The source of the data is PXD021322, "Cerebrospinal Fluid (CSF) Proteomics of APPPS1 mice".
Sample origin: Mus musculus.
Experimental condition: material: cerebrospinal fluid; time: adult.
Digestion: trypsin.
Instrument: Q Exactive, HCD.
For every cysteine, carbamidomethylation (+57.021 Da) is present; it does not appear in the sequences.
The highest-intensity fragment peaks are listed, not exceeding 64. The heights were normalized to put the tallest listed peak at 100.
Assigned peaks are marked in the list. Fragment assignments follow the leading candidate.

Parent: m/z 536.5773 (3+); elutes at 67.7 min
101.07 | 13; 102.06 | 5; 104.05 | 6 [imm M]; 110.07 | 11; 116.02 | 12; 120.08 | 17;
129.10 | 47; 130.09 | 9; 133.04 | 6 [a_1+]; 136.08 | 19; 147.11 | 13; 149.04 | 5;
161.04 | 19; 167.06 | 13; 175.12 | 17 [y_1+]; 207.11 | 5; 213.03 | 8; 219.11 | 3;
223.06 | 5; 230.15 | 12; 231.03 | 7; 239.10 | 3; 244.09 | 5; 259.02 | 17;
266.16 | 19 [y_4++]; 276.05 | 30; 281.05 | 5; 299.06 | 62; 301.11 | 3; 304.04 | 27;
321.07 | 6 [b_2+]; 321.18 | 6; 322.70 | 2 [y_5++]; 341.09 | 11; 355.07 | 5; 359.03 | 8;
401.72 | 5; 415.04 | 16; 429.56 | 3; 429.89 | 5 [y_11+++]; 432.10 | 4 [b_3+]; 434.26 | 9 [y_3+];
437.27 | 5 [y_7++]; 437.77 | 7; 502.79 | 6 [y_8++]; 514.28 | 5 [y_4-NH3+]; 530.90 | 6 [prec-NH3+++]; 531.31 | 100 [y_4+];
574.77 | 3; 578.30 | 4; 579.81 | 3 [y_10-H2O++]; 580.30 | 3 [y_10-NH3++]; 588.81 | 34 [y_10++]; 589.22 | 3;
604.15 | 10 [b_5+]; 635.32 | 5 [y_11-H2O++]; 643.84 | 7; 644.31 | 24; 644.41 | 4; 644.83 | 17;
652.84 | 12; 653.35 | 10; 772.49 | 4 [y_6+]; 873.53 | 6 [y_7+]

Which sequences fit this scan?
CCQ[Ammonia-loss]DGMTKLPMKR, probability 0.90